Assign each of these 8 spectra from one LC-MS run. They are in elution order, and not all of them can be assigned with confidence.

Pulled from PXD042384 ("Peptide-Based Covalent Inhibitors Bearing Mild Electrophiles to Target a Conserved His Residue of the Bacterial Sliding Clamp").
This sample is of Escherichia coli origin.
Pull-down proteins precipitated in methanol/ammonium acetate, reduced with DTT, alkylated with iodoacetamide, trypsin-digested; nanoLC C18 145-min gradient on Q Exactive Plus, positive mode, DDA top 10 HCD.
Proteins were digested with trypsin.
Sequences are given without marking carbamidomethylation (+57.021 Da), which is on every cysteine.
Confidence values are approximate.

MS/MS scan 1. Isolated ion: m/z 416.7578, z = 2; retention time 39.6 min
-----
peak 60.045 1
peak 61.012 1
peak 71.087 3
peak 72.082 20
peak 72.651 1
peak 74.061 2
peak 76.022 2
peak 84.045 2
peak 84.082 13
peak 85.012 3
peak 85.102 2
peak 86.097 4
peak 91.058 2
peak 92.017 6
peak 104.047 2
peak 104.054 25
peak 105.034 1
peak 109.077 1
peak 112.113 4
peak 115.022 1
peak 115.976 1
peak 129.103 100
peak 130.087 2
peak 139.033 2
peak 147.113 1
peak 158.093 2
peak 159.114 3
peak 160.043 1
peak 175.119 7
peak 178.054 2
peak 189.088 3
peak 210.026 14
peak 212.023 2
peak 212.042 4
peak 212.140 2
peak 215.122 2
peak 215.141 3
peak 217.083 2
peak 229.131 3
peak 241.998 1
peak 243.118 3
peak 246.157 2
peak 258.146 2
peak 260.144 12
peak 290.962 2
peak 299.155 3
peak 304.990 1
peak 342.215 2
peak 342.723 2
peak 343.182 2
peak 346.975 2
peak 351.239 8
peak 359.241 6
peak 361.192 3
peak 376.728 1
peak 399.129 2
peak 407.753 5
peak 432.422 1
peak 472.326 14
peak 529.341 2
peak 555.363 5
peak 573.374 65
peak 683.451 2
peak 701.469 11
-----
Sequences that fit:
1. MKTLIAR (confidence 0.99)
Mods: none; Intensity explained: 48%; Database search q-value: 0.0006; Protein: D-tagatose-1,6-bisphosphate aldolase subunit GatZ (gatZ, Q8X7H4); Neutral mass: 831.501 Da
Labelled peaks:
-----
peak 60.045 1 (none)
peak 61.012 1 (none)
peak 71.087 3 (none)
peak 72.082 20 (none)
peak 72.651 1 (none)
peak 74.061 2 (imm T)
peak 76.022 2 (none)
peak 84.045 2 (none)
peak 84.082 13 (imm K-NH3)
peak 85.012 3 (none)
peak 85.102 2 (none)
peak 86.097 4 (imm L/I)
peak 91.058 2 (none)
peak 92.017 6 (none)
peak 104.047 2 (none)
peak 104.054 25 (imm M)
peak 105.034 1 (none)
peak 109.077 1 (none)
peak 112.113 4 (none)
peak 115.022 1 (none)
peak 115.976 1 (none)
peak 129.103 100 (none)
peak 130.087 2 (none)
peak 139.033 2 (none)
peak 147.113 1 (none)
peak 158.093 2 (y1-NH3+)
peak 159.114 3 (none)
peak 160.043 1 (none)
peak 175.119 7 (y1+)
peak 178.054 2 (none)
peak 189.088 3 (none)
peak 210.026 14 (none)
peak 212.023 2 (none)
peak 212.042 4 (none)
peak 212.140 2 (none)
peak 215.122 2 (none)
peak 215.141 3 (int(TL))
peak 217.083 2 (none)
peak 229.131 3 (y2-NH3+)
peak 241.998 1 (none)
peak 243.118 3 (b2-NH3+)
peak 246.157 2 (y2+)
peak 258.146 2 (none)
peak 260.144 12 (b2+)
peak 290.962 2 (none)
peak 299.155 3 (none)
peak 304.990 1 (none)
peak 342.215 2 (y3-NH3+)
peak 342.723 2 (y6-NH3++)
peak 343.182 2 (b3-H2O+)
peak 346.975 2 (none)
peak 351.239 8 (y6++)
peak 359.241 6 (y3+)
peak 361.192 3 (b3+)
peak 376.728 1 (none)
peak 399.129 2 (none)
peak 407.753 5 (precursor-H2O++)
peak 432.422 1 (none)
peak 472.326 14 (y4+)
peak 529.341 2 (none)
peak 555.363 5 (y5-H2O+)
peak 573.374 65 (y5+)
peak 683.451 2 (none)
peak 701.469 11 (y6+)
-----

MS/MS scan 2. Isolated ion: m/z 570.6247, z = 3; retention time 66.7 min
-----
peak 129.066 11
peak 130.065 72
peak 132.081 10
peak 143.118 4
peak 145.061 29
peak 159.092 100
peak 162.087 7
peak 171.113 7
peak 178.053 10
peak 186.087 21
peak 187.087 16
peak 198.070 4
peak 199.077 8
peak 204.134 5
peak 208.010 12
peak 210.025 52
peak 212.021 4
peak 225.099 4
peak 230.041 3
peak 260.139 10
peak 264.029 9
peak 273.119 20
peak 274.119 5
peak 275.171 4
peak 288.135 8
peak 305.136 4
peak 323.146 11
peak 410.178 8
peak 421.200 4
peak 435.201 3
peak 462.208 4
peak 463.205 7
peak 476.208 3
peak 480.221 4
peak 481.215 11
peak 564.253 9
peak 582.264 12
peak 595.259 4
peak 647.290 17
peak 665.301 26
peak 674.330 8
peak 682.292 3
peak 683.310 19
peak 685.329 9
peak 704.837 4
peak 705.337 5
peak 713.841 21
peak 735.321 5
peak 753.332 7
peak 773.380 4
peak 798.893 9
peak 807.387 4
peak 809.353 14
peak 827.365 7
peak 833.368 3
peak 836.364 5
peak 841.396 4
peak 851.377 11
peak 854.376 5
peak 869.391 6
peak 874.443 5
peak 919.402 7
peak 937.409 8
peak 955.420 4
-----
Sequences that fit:
1. IGIGPSSSHTVGPMNAGK (confidence 0.90)
Mods: none; Intensity explained: 11%; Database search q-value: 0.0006; Protein: L-serine dehydratase TdcG (tdcG, P42630); Neutral mass: 1708.852 Da
Labelled peaks:
-----
peak 129.066 11 (none)
peak 130.065 72 (none)
peak 132.081 10 (none)
peak 143.118 4 (a2+)
peak 145.061 29 (none)
peak 159.092 100 (none)
peak 162.087 7 (none)
peak 171.113 7 (b2+)
peak 178.053 10 (none)
peak 186.087 21 (none)
peak 187.087 16 (none)
peak 198.070 4 (none)
peak 199.077 8 (none)
peak 204.134 5 (y2+)
peak 208.010 12 (none)
peak 210.025 52 (none)
peak 212.021 4 (none)
peak 225.099 4 (none)
peak 230.041 3 (none)
peak 260.139 10 (none)
peak 264.029 9 (none)
peak 273.119 20 (none)
peak 274.119 5 (none)
peak 275.171 4 (y3+)
peak 288.135 8 (none)
peak 305.136 4 (none)
peak 323.146 11 (none)
peak 410.178 8 (none)
peak 421.200 4 (none)
peak 435.201 3 (none)
peak 462.208 4 (none)
peak 463.205 7 (none)
peak 476.208 3 (none)
peak 480.221 4 (none)
peak 481.215 11 (none)
peak 564.253 9 (none)
peak 582.264 12 (none)
peak 595.259 4 (none)
peak 647.290 17 (none)
peak 665.301 26 (none)
peak 674.330 8 (y7+)
peak 682.292 3 (none)
peak 683.310 19 (none)
peak 685.329 9 (y14++)
peak 704.837 4 (y15-H2O++)
peak 705.337 5 (y15-H2O++ isotope)
peak 713.841 21 (y15++)
peak 735.321 5 (none)
peak 753.332 7 (none)
peak 773.380 4 (b17-H2O++)
peak 798.893 9 (y17++)
peak 807.387 4 (none)
peak 809.353 14 (none)
peak 827.365 7 (none)
peak 833.368 3 (none)
peak 836.364 5 (none)
peak 841.396 4 (none)
peak 851.377 11 (none)
peak 854.376 5 (none)
peak 869.391 6 (none)
peak 874.443 5 (y9+)
peak 919.402 7 (none)
peak 937.409 8 (none)
peak 955.420 4 (none)
-----

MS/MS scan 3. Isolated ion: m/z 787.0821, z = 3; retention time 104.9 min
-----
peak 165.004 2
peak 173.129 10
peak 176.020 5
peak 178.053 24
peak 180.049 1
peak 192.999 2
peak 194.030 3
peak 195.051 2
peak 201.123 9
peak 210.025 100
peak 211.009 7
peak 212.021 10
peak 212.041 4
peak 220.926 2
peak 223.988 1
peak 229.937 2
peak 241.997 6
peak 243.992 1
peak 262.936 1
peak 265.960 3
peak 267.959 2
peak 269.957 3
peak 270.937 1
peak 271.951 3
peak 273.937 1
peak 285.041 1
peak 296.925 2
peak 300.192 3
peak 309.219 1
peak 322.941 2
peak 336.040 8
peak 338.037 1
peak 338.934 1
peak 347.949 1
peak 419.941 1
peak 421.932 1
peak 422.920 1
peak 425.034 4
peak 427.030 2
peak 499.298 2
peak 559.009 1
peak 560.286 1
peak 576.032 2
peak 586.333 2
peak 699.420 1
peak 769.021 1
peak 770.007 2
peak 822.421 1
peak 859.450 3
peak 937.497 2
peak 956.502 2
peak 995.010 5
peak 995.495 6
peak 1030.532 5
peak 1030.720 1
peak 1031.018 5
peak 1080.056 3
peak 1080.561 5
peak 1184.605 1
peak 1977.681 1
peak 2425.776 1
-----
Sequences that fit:
1. TVVADGVGQGYKEVQEISPNLR (confidence 0.90)
Mods: none; Intensity explained: 19%; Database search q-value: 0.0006; Protein: UPF0325 protein YaeH (yaeH, P62769); Neutral mass: 2358.224 Da
Labelled peaks:
-----
peak 165.004 2 (none)
peak 173.129 10 (a2+)
peak 176.020 5 (none)
peak 178.053 24 (none)
peak 180.049 1 (none)
peak 192.999 2 (none)
peak 194.030 3 (none)
peak 195.051 2 (none)
peak 201.123 9 (b2+)
peak 210.025 100 (none)
peak 211.009 7 (none)
peak 212.021 10 (none)
peak 212.041 4 (none)
peak 220.926 2 (none)
peak 223.988 1 (none)
peak 229.937 2 (none)
peak 241.997 6 (none)
peak 243.992 1 (none)
peak 262.936 1 (none)
peak 265.960 3 (none)
peak 267.959 2 (none)
peak 269.957 3 (none)
peak 270.937 1 (none)
peak 271.951 3 (none)
peak 273.937 1 (none)
peak 285.041 1 (none)
peak 296.925 2 (none)
peak 300.192 3 (b3+)
peak 309.219 1 (none)
peak 322.941 2 (none)
peak 336.040 8 (none)
peak 338.037 1 (none)
peak 338.934 1 (none)
peak 347.949 1 (none)
peak 419.941 1 (none)
peak 421.932 1 (none)
peak 422.920 1 (none)
peak 425.034 4 (none)
peak 427.030 2 (none)
peak 499.298 2 (y4+)
peak 559.009 1 (none)
peak 560.286 1 (none)
peak 576.032 2 (none)
peak 586.333 2 (y5+)
peak 699.420 1 (y6+)
peak 769.021 1 (none)
peak 770.007 2 (none)
peak 822.421 1 (y14-NH3++)
peak 859.450 3 (y15++)
peak 937.497 2 (y17++)
peak 956.502 2 (y8+)
peak 995.010 5 (y18++)
peak 995.495 6 (none)
peak 1030.532 5 (y19++)
peak 1030.720 1 (none)
peak 1031.018 5 (none)
peak 1080.056 3 (y20++)
peak 1080.561 5 (y20++ isotope)
peak 1184.605 1 (y10+)
peak 1977.681 1 (none)
peak 2425.776 1 (none)
-----

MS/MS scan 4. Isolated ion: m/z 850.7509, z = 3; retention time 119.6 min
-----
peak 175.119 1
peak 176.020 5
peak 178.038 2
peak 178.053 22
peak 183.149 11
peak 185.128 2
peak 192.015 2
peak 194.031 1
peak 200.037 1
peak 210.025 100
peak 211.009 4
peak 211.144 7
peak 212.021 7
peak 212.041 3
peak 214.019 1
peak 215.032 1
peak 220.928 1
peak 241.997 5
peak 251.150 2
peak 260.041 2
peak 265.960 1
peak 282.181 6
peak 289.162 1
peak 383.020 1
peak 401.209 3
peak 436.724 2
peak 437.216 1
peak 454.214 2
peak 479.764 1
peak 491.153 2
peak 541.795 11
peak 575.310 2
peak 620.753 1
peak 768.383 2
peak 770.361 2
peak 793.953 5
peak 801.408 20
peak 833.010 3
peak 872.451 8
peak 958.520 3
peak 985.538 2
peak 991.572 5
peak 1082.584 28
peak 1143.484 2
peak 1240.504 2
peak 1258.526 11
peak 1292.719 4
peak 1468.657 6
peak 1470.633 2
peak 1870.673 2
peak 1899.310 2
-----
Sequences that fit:
1. IHLDASMSCAGDPIPLAPETVAER (confidence 0.90)
Mods: only the fixed ones; Intensity explained: 36%; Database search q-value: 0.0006; Protein: D-tagatose-1,6-bisphosphate aldolase subunit GatZ (gatZ, Q8X7H4); Neutral mass: 2549.231 Da
Labelled peaks:
-----
peak 175.119 1 (y1+)
peak 176.020 5 (none)
peak 178.038 2 (none)
peak 178.053 22 (none)
peak 183.149 11 (none)
peak 185.128 2 (none)
peak 192.015 2 (none)
peak 194.031 1 (none)
peak 200.037 1 (none)
peak 210.025 100 (none)
peak 211.009 4 (none)
peak 211.144 7 (none)
peak 212.021 7 (none)
peak 212.041 3 (none)
peak 214.019 1 (none)
peak 215.032 1 (none)
peak 220.928 1 (none)
peak 241.997 5 (none)
peak 251.150 2 (b2+)
peak 260.041 2 (none)
peak 265.960 1 (none)
peak 282.181 6 (int(PLA))
peak 289.162 1 (none)
peak 383.020 1 (none)
peak 401.209 3 (y7++)
peak 436.724 2 (y8++)
peak 437.216 1 (int(HLDA))
peak 454.214 2 (none)
peak 479.764 1 (none)
peak 491.153 2 (none)
peak 541.795 11 (y10++)
peak 575.310 2 (y5+)
peak 620.753 1 (b12-H2O++)
peak 768.383 2 (b7+)
peak 770.361 2 (none)
peak 793.953 5 (none)
peak 801.408 20 (y7+)
peak 833.010 3 (none)
peak 872.451 8 (y8+)
peak 958.520 3 (none)
peak 985.538 2 (y9+)
peak 991.572 5 (none)
peak 1082.584 28 (y10+)
peak 1143.484 2 (b11+)
peak 1240.504 2 (b12-H2O+)
peak 1258.526 11 (b12+)
peak 1292.719 4 (y12+)
peak 1468.657 6 (b14+)
peak 1470.633 2 (none)
peak 1870.673 2 (none)
peak 1899.310 2 (none)
-----

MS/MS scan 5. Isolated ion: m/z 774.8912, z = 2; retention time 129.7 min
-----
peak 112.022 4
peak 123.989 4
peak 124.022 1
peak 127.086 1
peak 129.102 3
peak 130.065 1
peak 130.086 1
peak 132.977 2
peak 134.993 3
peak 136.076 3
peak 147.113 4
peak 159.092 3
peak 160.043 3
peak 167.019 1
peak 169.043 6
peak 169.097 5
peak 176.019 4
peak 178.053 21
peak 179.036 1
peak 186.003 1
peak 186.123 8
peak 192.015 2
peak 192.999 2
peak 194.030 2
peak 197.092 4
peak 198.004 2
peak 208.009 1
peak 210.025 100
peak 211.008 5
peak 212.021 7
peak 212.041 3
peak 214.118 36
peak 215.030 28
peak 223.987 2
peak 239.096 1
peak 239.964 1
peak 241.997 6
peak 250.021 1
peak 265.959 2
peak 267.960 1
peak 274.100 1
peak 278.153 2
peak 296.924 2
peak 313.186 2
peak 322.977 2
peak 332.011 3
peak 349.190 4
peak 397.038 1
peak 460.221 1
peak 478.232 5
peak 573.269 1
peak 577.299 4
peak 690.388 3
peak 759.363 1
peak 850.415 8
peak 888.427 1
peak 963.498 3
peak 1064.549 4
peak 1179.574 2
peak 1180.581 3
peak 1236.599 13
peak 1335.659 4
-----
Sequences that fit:
1. VNVGDTLCIVEAMK (confidence 0.99)
Mods: only the fixed ones; Intensity explained: 31%; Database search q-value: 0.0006; Protein: Biotin carboxyl carrier protein of acetyl-CoA carboxylase (accB, P0ABE0); Neutral mass: 1547.768 Da
Labelled peaks:
-----
peak 112.022 4 (none)
peak 123.989 4 (none)
peak 124.022 1 (none)
peak 127.086 1 (none)
peak 129.102 3 (y1-H2O+)
peak 130.065 1 (none)
peak 130.086 1 (y1-NH3+)
peak 132.977 2 (none)
peak 134.993 3 (none)
peak 136.076 3 (none)
peak 147.113 4 (y1+)
peak 159.092 3 (none)
peak 160.043 3 (none)
peak 167.019 1 (none)
peak 169.043 6 (none)
peak 169.097 5 (none)
peak 176.019 4 (none)
peak 178.053 21 (none)
peak 179.036 1 (none)
peak 186.003 1 (none)
peak 186.123 8 (a2+)
peak 192.015 2 (none)
peak 192.999 2 (none)
peak 194.030 2 (none)
peak 197.092 4 (b2-NH3+)
peak 198.004 2 (none)
peak 208.009 1 (none)
peak 210.025 100 (none)
peak 211.008 5 (none)
peak 212.021 7 (none)
peak 212.041 3 (none)
peak 214.118 36 (b2+)
peak 215.030 28 (none)
peak 223.987 2 (none)
peak 239.096 1 (none)
peak 239.964 1 (none)
peak 241.997 6 (none)
peak 250.021 1 (none)
peak 265.959 2 (none)
peak 267.960 1 (none)
peak 274.100 1 (none)
peak 278.153 2 (y2+)
peak 296.924 2 (none)
peak 313.186 2 (b3+)
peak 322.977 2 (none)
peak 332.011 3 (none)
peak 349.190 4 (y3+)
peak 397.038 1 (none)
peak 460.221 1 (y4-H2O+)
peak 478.232 5 (y4+)
peak 573.269 1 (none)
peak 577.299 4 (y5+)
peak 690.388 3 (y6+)
peak 759.363 1 (none)
peak 850.415 8 (y7+)
peak 888.427 1 (none)
peak 963.498 3 (y8+)
peak 1064.549 4 (y9+)
peak 1179.574 2 (y10+)
peak 1180.581 3 (none)
peak 1236.599 13 (y11+)
peak 1335.659 4 (y12+)
-----

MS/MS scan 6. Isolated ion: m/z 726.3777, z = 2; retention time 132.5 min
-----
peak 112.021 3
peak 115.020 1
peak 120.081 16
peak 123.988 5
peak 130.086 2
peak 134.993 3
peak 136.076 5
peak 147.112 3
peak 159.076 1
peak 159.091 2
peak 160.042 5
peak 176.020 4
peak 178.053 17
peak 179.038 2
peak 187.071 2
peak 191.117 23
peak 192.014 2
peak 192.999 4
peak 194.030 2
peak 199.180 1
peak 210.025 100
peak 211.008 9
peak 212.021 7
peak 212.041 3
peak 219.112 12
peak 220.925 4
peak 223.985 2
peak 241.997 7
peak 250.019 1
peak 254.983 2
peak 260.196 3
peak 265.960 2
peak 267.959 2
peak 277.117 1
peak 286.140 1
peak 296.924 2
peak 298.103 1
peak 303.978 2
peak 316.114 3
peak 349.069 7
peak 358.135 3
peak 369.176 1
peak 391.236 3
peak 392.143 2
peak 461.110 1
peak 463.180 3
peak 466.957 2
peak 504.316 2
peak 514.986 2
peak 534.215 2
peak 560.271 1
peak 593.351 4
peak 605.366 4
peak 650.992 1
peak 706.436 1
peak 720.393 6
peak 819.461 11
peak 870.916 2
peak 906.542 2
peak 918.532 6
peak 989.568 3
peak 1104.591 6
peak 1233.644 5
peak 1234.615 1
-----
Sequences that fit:
1. AFEDAVVDTLMIK (confidence 0.99)
Mods: none; Intensity explained: 34%; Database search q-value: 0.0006; Protein: tRNA N6-adenosine threonylcarbamoyltransferase (tsaD, Q8XBK3); Neutral mass: 1450.741 Da
Labelled peaks:
-----
peak 112.021 3 (none)
peak 115.020 1 (none)
peak 120.081 16 (imm F)
peak 123.988 5 (none)
peak 130.086 2 (y1-NH3+)
peak 134.993 3 (none)
peak 136.076 5 (none)
peak 147.112 3 (y1+)
peak 159.076 1 (none)
peak 159.091 2 (none)
peak 160.042 5 (none)
peak 176.020 4 (none)
peak 178.053 17 (none)
peak 179.038 2 (none)
peak 187.071 2 (none)
peak 191.117 23 (a2+)
peak 192.014 2 (none)
peak 192.999 4 (none)
peak 194.030 2 (none)
peak 199.180 1 (none)
peak 210.025 100 (none)
peak 211.008 9 (none)
peak 212.021 7 (none)
peak 212.041 3 (none)
peak 219.112 12 (b2+)
peak 220.925 4 (none)
peak 223.985 2 (none)
peak 241.997 7 (none)
peak 250.019 1 (none)
peak 254.983 2 (none)
peak 260.196 3 (y2+)
peak 265.960 2 (none)
peak 267.959 2 (none)
peak 277.117 1 (none)
peak 286.140 1 (int(DAV))
peak 296.924 2 (none)
peak 298.103 1 (int(EDA-H2O))
peak 303.978 2 (none)
peak 316.114 3 (int(EDA))
peak 349.069 7 (none)
peak 358.135 3 (none)
peak 369.176 1 (none)
peak 391.236 3 (y3+)
peak 392.143 2 (int(FED))
peak 461.110 1 (none)
peak 463.180 3 (b4+)
peak 466.957 2 (none)
peak 504.316 2 (y4+)
peak 514.986 2 (none)
peak 534.215 2 (b5+)
peak 560.271 1 (none)
peak 593.351 4 (none)
peak 605.366 4 (y5+)
peak 650.992 1 (none)
peak 706.436 1 (none)
peak 720.393 6 (y6+)
peak 819.461 11 (y7+)
peak 870.916 2 (none)
peak 906.542 2 (none)
peak 918.532 6 (y8+)
peak 989.568 3 (y9+)
peak 1104.591 6 (y10+)
peak 1233.644 5 (y11+)
peak 1234.615 1 (none)
-----

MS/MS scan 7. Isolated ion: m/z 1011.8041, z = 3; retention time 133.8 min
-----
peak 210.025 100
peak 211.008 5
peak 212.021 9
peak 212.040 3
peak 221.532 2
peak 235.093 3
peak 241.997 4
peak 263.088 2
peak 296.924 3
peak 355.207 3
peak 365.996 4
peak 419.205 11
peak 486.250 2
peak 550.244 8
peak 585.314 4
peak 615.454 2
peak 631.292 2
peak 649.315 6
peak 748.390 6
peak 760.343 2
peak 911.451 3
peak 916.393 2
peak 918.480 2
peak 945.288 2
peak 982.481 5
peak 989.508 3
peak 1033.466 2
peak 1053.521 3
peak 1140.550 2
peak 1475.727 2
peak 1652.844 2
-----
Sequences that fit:
1. MMLTDSVSSVQIEDAASQSAAYVVMPM(+15.99)R (confidence 0.85)
Mods: oxidation on M27; Intensity explained: 31%; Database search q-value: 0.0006; Protein: Beta sliding clamp (dnaN, P0A990); Neutral mass: 3032.390 Da
Labelled peaks:
-----
peak 210.025 100 (none)
peak 211.008 5 (none)
peak 212.021 9 (none)
peak 212.040 3 (none)
peak 221.532 2 (none)
peak 235.093 3 (a2+)
peak 241.997 4 (none)
peak 263.088 2 (b2+)
peak 296.924 3 (none)
peak 355.207 3 (y3-CH4SO+)
peak 365.996 4 (none)
peak 419.205 11 (y3+)
peak 486.250 2 (y4-CH4SO+)
peak 550.244 8 (y4+)
peak 585.314 4 (y5-CH4SO+)
peak 615.454 2 (none)
peak 631.292 2 (none)
peak 649.315 6 (y5+)
peak 748.390 6 (y6+)
peak 760.343 2 (b7-H2O+)
peak 911.451 3 (y7+)
peak 916.393 2 (none)
peak 918.480 2 (y8-CH4SO+)
peak 945.288 2 (none)
peak 982.481 5 (y8+)
peak 989.508 3 (none)
peak 1033.466 2 (b10-H2O+)
peak 1053.521 3 (y9+)
peak 1140.550 2 (y10+)
peak 1475.727 2 (none)
peak 1652.844 2 (none)
-----

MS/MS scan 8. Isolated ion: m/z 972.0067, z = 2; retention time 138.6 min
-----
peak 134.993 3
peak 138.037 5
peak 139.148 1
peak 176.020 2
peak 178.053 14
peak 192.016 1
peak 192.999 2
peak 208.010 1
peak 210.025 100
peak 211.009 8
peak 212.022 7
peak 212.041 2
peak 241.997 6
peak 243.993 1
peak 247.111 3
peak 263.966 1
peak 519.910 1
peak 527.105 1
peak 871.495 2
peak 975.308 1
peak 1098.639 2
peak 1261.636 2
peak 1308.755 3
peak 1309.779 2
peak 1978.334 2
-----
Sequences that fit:
1. TTTTDDPLQVLQQVLDR (confidence 0.60)
Neutral mass: 1941.999 Da
Labelled peaks:
-----
peak 134.993 3 (none)
peak 138.037 5 (none)
peak 139.148 1 (none)
peak 176.020 2 (none)
peak 178.053 14 (none)
peak 192.016 1 (none)
peak 192.999 2 (none)
peak 208.010 1 (none)
peak 210.025 100 (none)
peak 211.009 8 (none)
peak 212.022 7 (none)
peak 212.041 2 (none)
peak 241.997 6 (none)
peak 243.993 1 (none)
peak 247.111 3 (none)
peak 263.966 1 (none)
peak 519.910 1 (none)
peak 527.105 1 (none)
peak 871.495 2 (y7+)
peak 975.308 1 (none)
peak 1098.639 2 (y9+)
peak 1261.636 2 (none)
peak 1308.755 3 (y11+)
peak 1309.779 2 (none)
peak 1978.334 2 (none)
-----